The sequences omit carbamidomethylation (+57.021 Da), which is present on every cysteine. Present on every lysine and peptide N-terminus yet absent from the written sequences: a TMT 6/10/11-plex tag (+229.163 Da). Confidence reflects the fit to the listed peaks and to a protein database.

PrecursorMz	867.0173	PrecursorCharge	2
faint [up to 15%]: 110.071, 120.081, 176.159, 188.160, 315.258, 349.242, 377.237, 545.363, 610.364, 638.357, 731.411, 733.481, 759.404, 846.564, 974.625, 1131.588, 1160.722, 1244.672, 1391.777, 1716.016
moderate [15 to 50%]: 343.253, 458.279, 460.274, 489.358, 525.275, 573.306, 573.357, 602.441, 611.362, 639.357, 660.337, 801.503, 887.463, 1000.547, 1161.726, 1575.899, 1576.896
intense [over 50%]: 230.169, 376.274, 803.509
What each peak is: intact tag (230.169), a1 (315.258), b1 (343.253), y1 (376.274), b2 (458.279), y2 (489.358), b3 (573.306), y3 (602.441), b4 (660.337), a5 (731.411), y4 (733.481), b5 (759.404), y5 (846.564), b6 (887.463), y6 (974.625), b7 (1000.547), b8 (1131.588), y8 (1160.722), b9 (1244.672)
Proposed peptides:
1. IDDSVQLMLLK | 99%
Mods: only the fixed ones | Formula: C72[13C]8H139N15[15N]2O22S | Theoretical neutral mass: 1732.0210 Da | Precursor error: -0.6 ppm | Matched intensity: 55% | Cleavages seen: 10 of 10 | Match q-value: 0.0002 | Protein's organism: Nematostella vectensis | Precursor neutral mass: 1732.020 Da

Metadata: organism=Nematostella vectensis. Sample conditions: material: decellularized mesoglea (extracellular matrix). Protease used: trypsin. Mass spectrometer: Q Exactive.